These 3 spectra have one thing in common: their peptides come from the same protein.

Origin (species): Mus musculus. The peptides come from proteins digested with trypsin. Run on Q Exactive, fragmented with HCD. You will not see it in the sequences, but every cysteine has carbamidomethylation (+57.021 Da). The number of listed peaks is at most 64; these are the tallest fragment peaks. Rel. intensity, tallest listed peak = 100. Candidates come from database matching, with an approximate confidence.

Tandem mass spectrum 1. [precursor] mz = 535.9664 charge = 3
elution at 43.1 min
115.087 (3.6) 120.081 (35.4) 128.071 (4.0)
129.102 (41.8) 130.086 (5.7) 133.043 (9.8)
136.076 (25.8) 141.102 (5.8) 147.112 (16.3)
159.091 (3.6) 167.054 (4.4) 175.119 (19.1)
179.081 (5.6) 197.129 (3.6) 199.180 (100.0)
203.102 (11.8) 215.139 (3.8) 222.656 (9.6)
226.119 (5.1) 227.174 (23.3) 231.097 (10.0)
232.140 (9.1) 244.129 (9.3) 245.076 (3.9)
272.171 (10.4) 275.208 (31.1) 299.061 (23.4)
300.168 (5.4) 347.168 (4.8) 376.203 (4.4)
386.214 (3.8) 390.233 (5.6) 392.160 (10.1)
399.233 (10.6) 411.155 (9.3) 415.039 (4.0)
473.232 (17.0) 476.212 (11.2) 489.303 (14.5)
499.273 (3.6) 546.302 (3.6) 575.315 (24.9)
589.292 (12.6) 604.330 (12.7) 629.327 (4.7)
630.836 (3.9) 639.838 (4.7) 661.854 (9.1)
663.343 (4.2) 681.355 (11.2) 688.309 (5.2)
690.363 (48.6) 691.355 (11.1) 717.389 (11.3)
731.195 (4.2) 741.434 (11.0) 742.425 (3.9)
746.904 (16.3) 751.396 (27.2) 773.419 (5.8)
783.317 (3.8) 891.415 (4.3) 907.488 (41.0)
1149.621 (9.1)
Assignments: 147.112 (y1 +K), 275.208 (y2 +K), 390.233 (y3 +D), 489.303 (y4 +V), 604.330 (y5 +D), 751.396 (y6 +F), 376.203 (y6++), 907.488 (y8 +GV), 1149.621 (y9 +K(+114.04)), 575.315 (y9++), 639.838 (y10++ +E), 690.363 (y11++ +T), 746.904 (y12++ +I), 227.174 (b2 +II), 129.102 (y1-H2O), 130.086 (y1-NH3), 630.836 (y10-H2O++), 681.355 (y11-H2O++), 199.180 (a2), 197.129 (int. IT-H2O), 203.102 (int. TE-CO), 215.139 (int. IT), 231.097 (int. TE), 244.129 (int. DK), 272.171 (int. K(+114.04)G-CO), 300.168 (int. K(+114.04)G), 399.233 (int. K(+114.04)GV), 473.232 (int. TEK(+114.04)), 546.302 (int. K(+114.04)GVF), 120.081 (F immonium)
Call: IITEK(+114.04)GVFDVDKK
Est. probability: 0.99

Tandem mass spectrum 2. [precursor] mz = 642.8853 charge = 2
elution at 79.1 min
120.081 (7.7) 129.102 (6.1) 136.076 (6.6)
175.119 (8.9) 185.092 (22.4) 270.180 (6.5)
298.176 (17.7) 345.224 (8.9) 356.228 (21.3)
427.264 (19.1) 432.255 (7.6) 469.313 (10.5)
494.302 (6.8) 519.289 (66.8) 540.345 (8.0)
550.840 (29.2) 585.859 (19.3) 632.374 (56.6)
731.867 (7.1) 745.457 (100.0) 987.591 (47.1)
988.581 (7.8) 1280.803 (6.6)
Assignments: 175.119 (y1 +R), 345.224 (y3 +GL), 432.255 (y4 +S), 519.289 (y5 +S), 632.374 (y6 +L), 745.457 (y7 +L), 987.591 (y8 +K(+114.04)), 494.302 (y8++), 550.840 (y9++ +L), 185.092 (b2 +(+42.01)-AA), 298.176 (b3 +L), 427.264 (b7++), 270.180 (a3), 356.228 (int. LK(+114.04)), 469.313 (int. LK(+114.04)L)
Call: (+42.01)-AALK(+114.04)LLSSGLR
Est. probability: 0.99

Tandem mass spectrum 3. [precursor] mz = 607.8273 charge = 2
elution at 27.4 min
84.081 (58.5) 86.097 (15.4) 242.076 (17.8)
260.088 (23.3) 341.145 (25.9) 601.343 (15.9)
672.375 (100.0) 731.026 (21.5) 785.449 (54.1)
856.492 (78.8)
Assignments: 601.343 (y4), 672.375 (y5 +A), 785.449 (y6 +I), 856.492 (y7 +A), 260.088 (b3 +DGS), 242.076 (b3-H2O), 341.145 (b4-H2O), 86.097 (L/I immonium)
Call: DGSVAIASK(+114.04)PR
Est. probability: 0.99

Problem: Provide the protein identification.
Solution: Succinyl-CoA:3-ketoacid coenzyme A transferase 1, mitochondrial (Oxct1, Q9D0K2).

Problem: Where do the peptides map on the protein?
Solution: AALKLLSSGLR (2-12), DGSVAIASKPR (177-187), IITEKGVFDVDKK (469-481).

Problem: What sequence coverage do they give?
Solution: 35 of the 520 residues, or 7%.